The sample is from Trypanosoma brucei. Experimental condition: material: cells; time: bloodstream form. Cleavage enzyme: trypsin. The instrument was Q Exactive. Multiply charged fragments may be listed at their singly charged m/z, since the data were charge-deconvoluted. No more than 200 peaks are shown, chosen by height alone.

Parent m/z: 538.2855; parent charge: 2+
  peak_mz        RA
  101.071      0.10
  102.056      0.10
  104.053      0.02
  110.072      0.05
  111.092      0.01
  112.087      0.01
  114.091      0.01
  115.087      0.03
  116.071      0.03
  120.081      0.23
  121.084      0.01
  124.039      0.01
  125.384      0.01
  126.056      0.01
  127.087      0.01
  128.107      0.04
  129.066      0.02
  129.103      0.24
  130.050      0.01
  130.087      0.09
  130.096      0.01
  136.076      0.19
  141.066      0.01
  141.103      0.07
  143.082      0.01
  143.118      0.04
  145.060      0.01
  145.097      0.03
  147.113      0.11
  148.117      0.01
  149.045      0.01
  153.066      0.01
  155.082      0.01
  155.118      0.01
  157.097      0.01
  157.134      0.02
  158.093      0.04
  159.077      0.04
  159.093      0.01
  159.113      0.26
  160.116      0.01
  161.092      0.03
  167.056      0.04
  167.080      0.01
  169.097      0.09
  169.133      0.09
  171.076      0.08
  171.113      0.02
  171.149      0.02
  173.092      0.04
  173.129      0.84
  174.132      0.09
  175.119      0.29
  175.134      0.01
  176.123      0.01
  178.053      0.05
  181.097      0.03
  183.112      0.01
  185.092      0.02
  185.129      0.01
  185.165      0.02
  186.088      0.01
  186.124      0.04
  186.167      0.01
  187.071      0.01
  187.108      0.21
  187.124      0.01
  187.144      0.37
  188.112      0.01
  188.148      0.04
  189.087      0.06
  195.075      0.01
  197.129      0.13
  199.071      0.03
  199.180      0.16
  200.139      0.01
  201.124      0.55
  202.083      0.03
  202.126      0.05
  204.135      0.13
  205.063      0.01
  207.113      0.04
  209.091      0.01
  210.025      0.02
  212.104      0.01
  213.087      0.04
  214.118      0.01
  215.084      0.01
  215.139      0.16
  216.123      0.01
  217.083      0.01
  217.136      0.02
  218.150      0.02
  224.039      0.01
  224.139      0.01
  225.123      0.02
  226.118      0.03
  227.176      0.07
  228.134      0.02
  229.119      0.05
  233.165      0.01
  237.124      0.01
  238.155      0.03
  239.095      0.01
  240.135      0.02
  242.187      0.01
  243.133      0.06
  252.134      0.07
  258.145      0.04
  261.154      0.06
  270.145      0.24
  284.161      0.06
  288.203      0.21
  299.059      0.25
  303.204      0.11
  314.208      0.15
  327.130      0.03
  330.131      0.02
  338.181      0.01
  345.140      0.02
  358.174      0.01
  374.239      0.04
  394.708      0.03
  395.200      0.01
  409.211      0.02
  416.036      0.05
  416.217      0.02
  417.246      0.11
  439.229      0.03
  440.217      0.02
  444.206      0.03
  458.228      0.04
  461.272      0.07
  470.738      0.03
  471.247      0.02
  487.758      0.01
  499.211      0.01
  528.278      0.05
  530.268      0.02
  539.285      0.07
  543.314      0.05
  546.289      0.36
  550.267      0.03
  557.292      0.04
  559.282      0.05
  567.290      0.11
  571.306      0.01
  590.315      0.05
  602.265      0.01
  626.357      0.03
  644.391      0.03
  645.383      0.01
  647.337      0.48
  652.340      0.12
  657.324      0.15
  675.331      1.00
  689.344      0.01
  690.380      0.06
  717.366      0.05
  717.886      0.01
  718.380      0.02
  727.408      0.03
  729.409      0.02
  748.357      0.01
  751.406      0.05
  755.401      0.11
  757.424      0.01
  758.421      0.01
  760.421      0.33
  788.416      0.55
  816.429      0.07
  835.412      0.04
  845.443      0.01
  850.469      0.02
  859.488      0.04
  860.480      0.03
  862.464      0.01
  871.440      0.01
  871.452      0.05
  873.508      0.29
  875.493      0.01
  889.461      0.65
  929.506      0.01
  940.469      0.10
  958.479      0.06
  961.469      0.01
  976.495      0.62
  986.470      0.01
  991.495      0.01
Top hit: VSTLEEELR, very strong, 99%
Mods: none; Theoretical neutral mass: 1074.5557 Da; Precursor mass error: +0.7 ppm; Matched intensity: 36%; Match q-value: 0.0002; Protein: NUP-1 protein, putative (28H13.465, Q586V1); Species: Trypanosoma brucei; Neutral mass: 1074.556 Da; Order not shown by the fragments: none
Assigned peaks: y1 at 175.119, y2 at 288.203, y3 at 417.246, y4 at 546.289, y5 at 675.331, y6 at 788.416, y6++ at 394.708, y7 at 889.461, y8 at 976.495, b2 at 187.108, y1-NH3 at 158.093, y4-H2O at 528.278, y5-H2O at 657.324, y7-H2O at 871.452, y8-H2O at 958.479, b2-H2O at 169.097, b3-H2O at 270.145, a2 at 159.113, imm(E) at 102.056, imm(R-NH3) at 112.087, a2 iso1 at 160.116, y1 iso1 at 176.123, b2 iso1 at 188.112